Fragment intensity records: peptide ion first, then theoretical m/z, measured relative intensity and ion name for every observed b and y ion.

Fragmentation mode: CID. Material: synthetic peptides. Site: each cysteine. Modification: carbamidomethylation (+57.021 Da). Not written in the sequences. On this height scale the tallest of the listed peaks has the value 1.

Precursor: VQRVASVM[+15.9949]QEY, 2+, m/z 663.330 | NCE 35
228.134 0.03 = b2
311.124 0.03 = y2
384.235 0.14 = b3
439.182 0.10 = y3
444.242 0.03 = b8^2
483.304 0.19 = b4
508.271 0.11 = b9^2
549.766 0.03 = y9^2
554.341 0.76 = b5
572.793 1.00 = b10^2
586.218 0.56 = y4
613.795 0.03 = y10^2
641.373 0.18 = b6
685.286 0.06 = y5
740.441 0.82 = b7
772.318 0.26 = y6
843.355 0.11 = y7
887.477 0.39 = b8
942.424 0.10 = y8
1015.535 0.18 = b9
1098.525 0.08 = y9
1144.578 0.04 = b10

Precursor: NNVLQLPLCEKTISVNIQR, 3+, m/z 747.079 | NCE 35
229.093 0.04 = b2
328.162 0.20 = b3
416.262 0.01 = y3
441.246 0.05 = b4
530.305 0.03 = y4
569.304 0.03 = b5
594.341 0.01 = y10^2
629.373 0.08 = y5
655.350 0.01 = b11^2
674.356 0.02 = y11^2
682.388 0.07 = b6
705.874 0.03 = b12^2
716.405 0.12 = y6
762.416 0.03 = b13^2
779.424 0.03 = y13^2
779.441 0.46 = b7
805.932 0.01 = b14^2
829.489 0.02 = y7
835.967 0.35 = y14^2
892.525 0.10 = b8
899.996 0.45 = y15^2
930.537 0.02 = y8
956.538 1.00 = y16^2
1006.072 0.28 = y17^2

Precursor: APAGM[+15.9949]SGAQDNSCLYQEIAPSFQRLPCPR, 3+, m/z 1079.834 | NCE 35
432.202 0.02 = y3
444.191 0.04 = b5
529.255 0.08 = y4
531.223 0.04 = b6
537.287 0.06 = y8^2
588.245 0.04 = b7
629.330 0.96 = y10^2
642.339 0.08 = y5
659.282 0.06 = b8
664.848 0.76 = y11^2
721.390 0.27 = y12^2
785.912 0.31 = y13^2
787.340 0.14 = b9
798.440 0.06 = y6
849.941 0.22 = y14^2
902.367 0.24 = b10
926.499 0.08 = y7
931.473 0.35 = y15^2
988.015 0.16 = y16^2
1016.410 0.24 = b11
1068.030 0.20 = y17^2
1103.442 0.06 = b12
1111.546 0.37 = y18^2
1160.599 0.14 = y9
1168.567 0.88 = y19^2
1226.081 0.75 = y20^2
1257.652 0.06 = y10
1263.473 0.04 = b13
1290.110 0.82 = y21^2
1298.581 0.06 = b24^2
1325.629 0.35 = y22^2
1328.689 0.02 = y11
1354.139 0.86 = y23^2
1355.123 0.63 = b25^2
1376.557 0.06 = b14
1397.655 1.00 = y24^2
1403.650 0.04 = b26^2
1441.773 0.04 = y12
1471.173 0.20 = y25^2
1483.665 0.10 = b27^2
1499.684 0.27 = y26^2
1532.192 0.02 = b28^2
1535.202 0.33 = y27^2
1539.620 0.04 = b15
1796.721 0.02 = b17
1909.806 0.04 = b18
1980.843 0.06 = b19

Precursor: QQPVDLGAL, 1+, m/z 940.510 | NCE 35
373.245 0.01 = y4
453.246 0.03 = b4
488.271 0.05 = y5
568.273 0.04 = b5
681.357 0.27 = b6
684.393 1.00 = y7
738.378 0.09 = b7
809.415 0.42 = b8
812.451 0.01 = y8

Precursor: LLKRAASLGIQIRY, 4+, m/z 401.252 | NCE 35
226.137 0.02 = y3^2
290.166 0.15 = y4^2
338.182 0.05 = y2
341.894 0.02 = b10^3
346.708 0.01 = y5^2
375.219 0.02 = y6^2
384.580 0.27 = b11^3
427.285 0.01 = b8^2
451.266 0.39 = y3
455.795 1.00 = b9^2
474.309 0.08 = b13^3
511.371 0.02 = b4
512.337 0.81 = b10^2
576.367 0.06 = b11^2
579.325 0.19 = y4

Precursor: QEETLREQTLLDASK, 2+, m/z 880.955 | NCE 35
305.182 0.44 = y3
420.209 0.44 = y4
533.293 0.33 = y5
687.883 0.22 = y12^2
728.868 0.11 = b12^2
747.425 0.22 = y7
752.404 0.78 = y13^2
807.902 0.33 = b14^2
816.926 0.44 = y14^2
1014.485 0.22 = b8
1115.533 0.33 = b9
1160.627 0.11 = y10
1228.617 0.22 = b10
1341.701 0.33 = b11
1456.728 1.00 = b12
1527.765 0.33 = b13

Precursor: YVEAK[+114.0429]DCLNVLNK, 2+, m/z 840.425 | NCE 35
261.156 0.13 = y2
263.139 0.08 = b2
374.240 0.38 = y3
392.182 0.11 = b3
463.219 0.11 = b4
473.308 0.23 = y4
547.253 0.01 = b8^2
587.351 0.37 = y5
604.274 0.01 = b9^2
609.319 0.12 = y9^2
644.838 0.33 = y10^2
653.808 0.03 = b10^2
700.435 0.83 = y6
705.357 0.37 = b5
709.359 0.52 = y11^2
710.350 0.06 = b11^2
758.893 0.13 = y12^2
767.372 0.07 = b12^2
820.384 0.20 = b6
860.466 0.40 = y7
975.493 1.00 = y8
980.414 0.08 = b7
1093.498 0.23 = b8
1207.541 0.13 = b9
1217.631 0.36 = y9
1288.668 0.41 = y10
1306.610 0.48 = b10
1417.710 0.14 = y11
1419.694 0.36 = b11
1516.779 0.03 = y12
1533.737 0.08 = b12

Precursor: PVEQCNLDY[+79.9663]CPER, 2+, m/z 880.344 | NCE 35
326.171 0.09 = b3
401.214 0.52 = y3
454.230 0.18 = b4
516.696 0.02 = y7^2
561.245 0.69 = y4
614.260 0.10 = b5
653.733 0.07 = y9^2
717.763 0.06 = y10^2
728.303 0.13 = b6
782.284 0.17 = y11^2
804.275 1.00 = y5
831.818 0.26 = y12^2
841.387 0.30 = b7
919.302 1.00 = y6
956.414 0.50 = b8
1032.386 0.40 = y7
1146.429 0.53 = y8
1199.444 0.23 = b9
1306.459 0.23 = y9
1359.474 0.21 = b10
1434.518 0.02 = y10
1456.527 0.01 = b11
1563.560 0.07 = y11
1585.570 0.07 = b12
1662.629 0.01 = y12

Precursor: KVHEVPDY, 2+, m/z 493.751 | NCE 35
182.081 0.07 = y1
228.171 0.01 = b2
297.108 0.08 = y2
345.700 0.04 = b6^2
365.230 0.11 = b3
394.161 1.00 = y3
403.214 0.41 = b7^2
593.341 0.76 = b5
622.272 0.02 = y5
690.393 0.04 = b6
759.331 0.04 = y6
805.420 0.15 = b7

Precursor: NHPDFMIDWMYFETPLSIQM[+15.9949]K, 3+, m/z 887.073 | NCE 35
294.148 0.02 = y2
416.733 0.10 = y7^2
422.207 0.24 = y3
464.189 0.01 = b4
467.257 0.04 = y8^2
485.708 0.02 = b8^2
535.291 0.11 = y4
578.748 0.09 = b9^2
605.313 0.08 = y10^2
611.257 0.02 = b5
622.323 0.48 = y5
644.268 0.11 = b10^2
686.844 0.06 = y11^2
725.800 0.31 = b11^2
735.407 0.06 = y6
742.298 0.04 = b6
752.365 0.05 = y12^2
799.334 0.28 = b12^2
832.460 1.00 = y7
845.404 0.02 = y13^2
855.382 0.19 = b7
863.855 0.78 = b13^2
902.918 0.02 = y14^2
914.379 0.81 = b14^2
933.507 0.51 = y8
962.905 0.06 = b15^2
970.409 0.11 = b8
1019.447 0.74 = b16^2
1062.550 0.33 = y9
1119.505 0.41 = b18^2
1156.488 0.13 = b9
1183.535 0.22 = b19^2
1204.554 0.02 = y19^2
1209.618 0.17 = y10
1257.052 0.18 = b20^2
1287.529 0.18 = b10
1372.682 0.05 = y11
1450.592 0.16 = b11
1597.660 0.02 = b12
1726.703 0.03 = b13
1827.750 0.04 = b14

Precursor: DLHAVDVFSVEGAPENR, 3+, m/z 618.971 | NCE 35
229.118 0.02 = b2
258.132 0.11 = y4^2
289.162 0.02 = y2
386.683 0.04 = y7^2
418.204 0.03 = y3
436.217 0.04 = y8^2
449.227 0.02 = b8^2
479.733 0.04 = y9^2
492.743 0.02 = b9^2
515.257 1.00 = y4
536.283 0.02 = b5
542.277 0.06 = b10^2
553.267 0.05 = y10^2
586.294 0.20 = y5
606.798 0.15 = b11^2
635.309 0.30 = b12^2
643.316 0.82 = y6
651.310 0.01 = b6
670.828 0.47 = b13^2
719.354 0.02 = b14^2
750.378 0.06 = b7
772.358 0.30 = y7
783.875 0.02 = b15^2
840.897 0.01 = b16^2
871.427 0.03 = y8
897.446 0.09 = b8
958.459 0.01 = y9
984.479 0.08 = b9
1083.547 0.03 = b10
1340.648 0.03 = b13

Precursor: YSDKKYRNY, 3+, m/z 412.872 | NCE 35
182.081 0.04 = y1
226.616 0.01 = y3^2
251.103 0.05 = b2
308.148 0.02 = y4^2
311.663 0.03 = b5^2
366.130 0.18 = b3
372.195 0.05 = y5^2
393.195 0.05 = b6^2
436.243 1.00 = y6^2
452.225 0.03 = y3
471.246 0.03 = b7^2
494.225 0.23 = b4
528.267 0.12 = b8^2
537.272 0.98 = y8^2
615.289 0.09 = y4
622.320 0.02 = b5
743.383 0.06 = y5